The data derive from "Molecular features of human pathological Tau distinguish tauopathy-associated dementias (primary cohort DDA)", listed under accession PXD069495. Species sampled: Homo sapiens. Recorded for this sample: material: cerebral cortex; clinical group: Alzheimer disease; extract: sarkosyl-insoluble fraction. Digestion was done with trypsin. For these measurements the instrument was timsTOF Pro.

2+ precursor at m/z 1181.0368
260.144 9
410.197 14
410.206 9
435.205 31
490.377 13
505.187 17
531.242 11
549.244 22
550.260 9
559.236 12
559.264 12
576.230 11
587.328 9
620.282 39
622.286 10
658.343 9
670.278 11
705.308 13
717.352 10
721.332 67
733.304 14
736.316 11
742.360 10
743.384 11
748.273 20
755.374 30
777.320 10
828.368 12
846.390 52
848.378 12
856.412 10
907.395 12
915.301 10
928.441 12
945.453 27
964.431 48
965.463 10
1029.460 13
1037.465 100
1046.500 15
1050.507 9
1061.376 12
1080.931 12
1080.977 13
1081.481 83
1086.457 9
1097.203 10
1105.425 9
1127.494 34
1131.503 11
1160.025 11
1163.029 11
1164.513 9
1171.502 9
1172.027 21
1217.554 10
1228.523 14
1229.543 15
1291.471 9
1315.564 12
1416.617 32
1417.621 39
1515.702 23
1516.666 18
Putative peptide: VTSPC[Propionamide]C[Propionamide]IVTSTYGWTANMER
Match probability: 0.99
Modifications: propionamide on C5 and propionamide on C6
Formula: C100H157N27O33S3
Calculated monoisotopic mass: 2360.0599 Da
Share of listed intensity explained: 57%
Bond coverage: 16 of 19
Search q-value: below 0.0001
From protein: Heat shock protein HSP 90-alpha (HSP90AA1, P07900)
Species: Homo sapiens
Observed mass: 2360.059 Da
Stretches of unproven order: P4-C5, M18-R20
Fragment assignments: 1037.47 = y17++ | 721.33 = y6+ | 846.39 = b7+ | 964.43 = y8+ | 1417.62 = y12+ 13C | 620.28 = y5+ | 1127.49 = y9+ | 1416.62 = y12+ | 435.21 = y3+ | 945.45 = b8+ | 1515.70 = y13+ | 549.24 = y4+ | 1172.03 = p-H2O++ | 1046.50 = b9+ | 1228.52 = y10+ | 733.30 = b6+ | 1080.98 = y18++ | 705.31 = a6+ | 1315.56 = y11+ | 559.26 = b5+ | 828.37 = b7-H2O+ | 559.24 = PC[Propionamide]C[Propionamide]I internal | 907.40 = y7+ | 1131.50 = y19++ | 531.24 = y4-H2O+